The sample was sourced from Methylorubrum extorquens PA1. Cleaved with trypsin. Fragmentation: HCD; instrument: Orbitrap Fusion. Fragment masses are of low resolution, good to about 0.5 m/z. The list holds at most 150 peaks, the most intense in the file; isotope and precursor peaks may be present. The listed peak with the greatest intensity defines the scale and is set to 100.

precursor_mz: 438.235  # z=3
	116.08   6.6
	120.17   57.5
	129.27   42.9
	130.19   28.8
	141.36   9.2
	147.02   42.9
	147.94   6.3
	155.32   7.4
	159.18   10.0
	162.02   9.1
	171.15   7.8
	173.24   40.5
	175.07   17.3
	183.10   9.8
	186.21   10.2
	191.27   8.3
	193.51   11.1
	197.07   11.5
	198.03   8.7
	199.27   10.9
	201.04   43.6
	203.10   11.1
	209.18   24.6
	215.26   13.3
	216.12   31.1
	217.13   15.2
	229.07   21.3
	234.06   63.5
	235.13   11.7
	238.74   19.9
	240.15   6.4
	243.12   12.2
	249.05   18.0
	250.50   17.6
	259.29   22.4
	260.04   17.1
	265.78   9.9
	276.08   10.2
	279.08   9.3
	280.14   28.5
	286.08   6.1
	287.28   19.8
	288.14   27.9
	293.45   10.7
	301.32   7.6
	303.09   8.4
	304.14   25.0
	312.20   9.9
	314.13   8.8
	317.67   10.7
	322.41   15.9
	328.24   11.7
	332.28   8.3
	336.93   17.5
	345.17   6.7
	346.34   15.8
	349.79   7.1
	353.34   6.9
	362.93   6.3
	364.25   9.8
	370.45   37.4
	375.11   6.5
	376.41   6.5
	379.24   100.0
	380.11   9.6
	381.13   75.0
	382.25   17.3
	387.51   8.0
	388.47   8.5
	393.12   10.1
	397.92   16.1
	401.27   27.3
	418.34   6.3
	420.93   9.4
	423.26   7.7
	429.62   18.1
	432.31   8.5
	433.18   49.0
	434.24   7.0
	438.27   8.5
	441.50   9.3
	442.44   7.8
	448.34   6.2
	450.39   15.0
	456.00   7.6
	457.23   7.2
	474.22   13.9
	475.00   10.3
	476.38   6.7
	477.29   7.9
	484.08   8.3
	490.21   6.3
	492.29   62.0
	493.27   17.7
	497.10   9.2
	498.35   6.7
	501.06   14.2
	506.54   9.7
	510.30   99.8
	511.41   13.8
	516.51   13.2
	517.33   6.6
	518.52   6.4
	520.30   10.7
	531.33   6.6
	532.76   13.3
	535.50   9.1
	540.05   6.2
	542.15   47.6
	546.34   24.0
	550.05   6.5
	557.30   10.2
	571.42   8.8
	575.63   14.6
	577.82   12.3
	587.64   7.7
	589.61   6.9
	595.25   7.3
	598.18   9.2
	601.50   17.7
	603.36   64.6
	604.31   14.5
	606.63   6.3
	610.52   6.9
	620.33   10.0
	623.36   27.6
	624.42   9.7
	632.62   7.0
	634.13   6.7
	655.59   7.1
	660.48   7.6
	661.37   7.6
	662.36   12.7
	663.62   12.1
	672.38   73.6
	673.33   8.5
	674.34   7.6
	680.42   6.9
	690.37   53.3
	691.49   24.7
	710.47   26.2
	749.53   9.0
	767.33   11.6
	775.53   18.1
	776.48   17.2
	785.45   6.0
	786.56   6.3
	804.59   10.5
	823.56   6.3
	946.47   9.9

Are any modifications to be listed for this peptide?
No modification to report.

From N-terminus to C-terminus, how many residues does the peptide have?
A total of 11 residues.

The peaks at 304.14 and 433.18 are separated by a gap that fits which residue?
Peak-to-peak difference 129.04; matches glutamate (E), residue mass 129.04.

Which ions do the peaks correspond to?
120.17 = immonium F, 147.02 = y1, 234.06 = y2, 304.14 = b2, 312.20 = y5++, 381.13 = y3, 382.25 = y3 M+1, 433.18 = b3, 434.24 = b3 M+1, 510.30 = y4, 511.41 = y4 M+1, 546.34 = b4, 603.36 = b5, 604.31 = b5 M+1, 623.36 = y5, 624.42 = y5 M+1, 690.37 = b6, 691.49 = b6 M+1, 710.47 = y6, 767.33 = y7

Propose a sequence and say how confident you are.
1. FRELGSLEFSK, probability 99%